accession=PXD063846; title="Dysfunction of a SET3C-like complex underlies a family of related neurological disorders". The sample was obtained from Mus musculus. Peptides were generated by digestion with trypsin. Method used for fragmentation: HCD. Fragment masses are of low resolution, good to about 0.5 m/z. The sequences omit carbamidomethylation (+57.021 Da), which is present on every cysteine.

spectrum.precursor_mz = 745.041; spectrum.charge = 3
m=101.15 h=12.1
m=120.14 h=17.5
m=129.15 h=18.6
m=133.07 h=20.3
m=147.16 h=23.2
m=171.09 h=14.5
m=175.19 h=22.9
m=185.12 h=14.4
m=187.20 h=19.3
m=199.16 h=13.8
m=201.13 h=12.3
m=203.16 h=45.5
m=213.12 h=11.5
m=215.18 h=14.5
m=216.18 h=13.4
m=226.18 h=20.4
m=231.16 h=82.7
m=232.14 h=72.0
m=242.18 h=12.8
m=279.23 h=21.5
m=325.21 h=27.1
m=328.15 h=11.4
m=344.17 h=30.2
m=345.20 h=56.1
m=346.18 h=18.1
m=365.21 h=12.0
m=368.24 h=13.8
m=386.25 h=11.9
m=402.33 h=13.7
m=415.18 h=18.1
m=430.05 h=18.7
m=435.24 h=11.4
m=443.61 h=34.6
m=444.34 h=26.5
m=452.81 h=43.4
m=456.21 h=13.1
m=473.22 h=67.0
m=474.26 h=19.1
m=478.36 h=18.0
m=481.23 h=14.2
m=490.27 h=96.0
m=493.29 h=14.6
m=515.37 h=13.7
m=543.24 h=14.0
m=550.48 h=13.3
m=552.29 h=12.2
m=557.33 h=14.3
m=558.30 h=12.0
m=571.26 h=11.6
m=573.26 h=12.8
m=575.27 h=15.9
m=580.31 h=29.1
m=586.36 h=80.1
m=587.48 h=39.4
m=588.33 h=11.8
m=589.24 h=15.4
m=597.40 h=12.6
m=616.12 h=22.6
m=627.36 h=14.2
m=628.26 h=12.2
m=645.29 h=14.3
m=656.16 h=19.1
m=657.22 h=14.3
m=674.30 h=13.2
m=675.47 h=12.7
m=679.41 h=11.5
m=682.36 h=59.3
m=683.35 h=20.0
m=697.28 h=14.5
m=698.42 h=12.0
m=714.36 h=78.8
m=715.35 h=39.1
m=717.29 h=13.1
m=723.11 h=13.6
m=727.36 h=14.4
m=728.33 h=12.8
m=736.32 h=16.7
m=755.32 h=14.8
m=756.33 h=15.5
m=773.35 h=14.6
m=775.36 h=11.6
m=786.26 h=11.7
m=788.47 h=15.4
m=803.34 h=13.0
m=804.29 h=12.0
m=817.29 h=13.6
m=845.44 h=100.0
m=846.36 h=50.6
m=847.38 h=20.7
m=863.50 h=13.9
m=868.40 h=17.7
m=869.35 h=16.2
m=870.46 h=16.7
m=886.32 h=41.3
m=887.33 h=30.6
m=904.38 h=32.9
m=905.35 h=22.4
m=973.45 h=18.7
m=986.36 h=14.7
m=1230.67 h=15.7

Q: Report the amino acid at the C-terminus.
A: Arginine [R].

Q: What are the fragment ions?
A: 175.19 y1, 232.14 y2, 345.20 y3, 473.22 y4, 586.36 y5, 714.36 y6, 845.44 y7, 973.45 y8, 1230.67 y11, 616.12 y11++, 231.16 b2, 344.17 b3, 415.18 b4, 575.27 b5, 803.34 b7, 904.38 b8, 452.81 b8++, 328.15 y3-NH3, 456.21 y4-NH3, 213.12 b2-H2O, 786.26 b7-NH3, 886.32 b8-H2O, 203.16 a2, 775.36 a7, 474.26 y4 13C, 715.35 y6 13C, 846.36 y7 13C, 905.35 b8 13C

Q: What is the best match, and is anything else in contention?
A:
1. TELACNNTVIGSQMQLQLGR (99%)

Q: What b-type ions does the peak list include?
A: b2, b3, b4, b5, b7 and b8.

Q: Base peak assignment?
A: m/z 845.44 is identified as y7, representing the last 7 residues (MQLQLGR), charge 1+.